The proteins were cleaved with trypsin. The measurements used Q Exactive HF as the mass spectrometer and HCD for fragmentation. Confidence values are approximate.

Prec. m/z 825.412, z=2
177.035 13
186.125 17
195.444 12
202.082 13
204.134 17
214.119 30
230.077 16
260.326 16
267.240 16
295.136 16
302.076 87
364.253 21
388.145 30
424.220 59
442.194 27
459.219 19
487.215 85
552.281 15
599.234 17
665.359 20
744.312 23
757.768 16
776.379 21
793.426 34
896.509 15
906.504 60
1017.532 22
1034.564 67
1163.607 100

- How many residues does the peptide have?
  Its length is 15 residues.

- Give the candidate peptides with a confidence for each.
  {"SADNVEQIQLQGYGK": "99%"}

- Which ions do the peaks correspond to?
  186.125 [y2-H2O] | 202.082 [int DN-CO] | 204.134 [y2] | 214.119 [int NV] | 230.077 [int DN] | 388.145 [b4] | 424.220 [y4] | 459.219 [a5] | 487.215 [b5] | 552.281 [y5] | 599.234 [b6-NH3] | 665.359 [y6] | 744.312 [b7] | 793.426 [y7] | 906.504 [y8] | 1017.532 [y9-NH3] | 1034.564 [y9] | 1163.607 [y10]

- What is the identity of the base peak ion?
  Assignment for m/z 1163.607: y10, i.e. the last 10 residues (EQIQLQGYGK), charge 1+.

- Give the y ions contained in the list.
  y2, y4, y5, y6, y7, y8, y9 and y10.